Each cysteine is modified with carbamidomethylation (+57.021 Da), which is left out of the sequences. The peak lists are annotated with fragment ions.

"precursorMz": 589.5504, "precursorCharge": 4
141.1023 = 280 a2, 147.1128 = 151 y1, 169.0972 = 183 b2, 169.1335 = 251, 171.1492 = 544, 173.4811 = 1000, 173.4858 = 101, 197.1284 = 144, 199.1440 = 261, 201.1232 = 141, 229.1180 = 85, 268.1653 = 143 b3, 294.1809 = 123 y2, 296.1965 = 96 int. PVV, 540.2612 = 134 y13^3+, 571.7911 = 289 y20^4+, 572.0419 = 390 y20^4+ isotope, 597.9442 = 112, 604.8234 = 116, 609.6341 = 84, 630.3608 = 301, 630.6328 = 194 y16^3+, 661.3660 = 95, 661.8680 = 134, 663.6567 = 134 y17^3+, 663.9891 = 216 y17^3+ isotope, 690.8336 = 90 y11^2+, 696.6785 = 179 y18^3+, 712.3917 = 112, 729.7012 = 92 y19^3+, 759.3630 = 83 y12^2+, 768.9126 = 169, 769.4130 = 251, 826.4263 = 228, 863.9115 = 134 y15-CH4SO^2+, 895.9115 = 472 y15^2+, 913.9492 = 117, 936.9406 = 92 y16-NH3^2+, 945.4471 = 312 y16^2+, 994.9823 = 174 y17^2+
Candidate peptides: {"APVVVVGDTHGQFHDLM(+15.99)EIFK": "99%"}
Modified residues: oxidation on M17
Intensity explained: 48%
Species: Chlamydomonas reinhardtii
Observed mass: 2354.172 Da

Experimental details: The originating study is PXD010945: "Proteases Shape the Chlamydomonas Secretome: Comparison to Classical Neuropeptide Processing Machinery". Derived from Chlamydomonas reinhardtii. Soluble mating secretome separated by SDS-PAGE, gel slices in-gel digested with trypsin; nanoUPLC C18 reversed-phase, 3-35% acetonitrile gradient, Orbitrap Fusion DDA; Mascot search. Conditions of this sample: material: soluble secretome of mating gametes; extract: SDS-PAGE gel slice, tryptic digest. Proteolysis was carried out with trypsin. The instrument was Orbitrap Fusion, and the fragmentation method was HCD.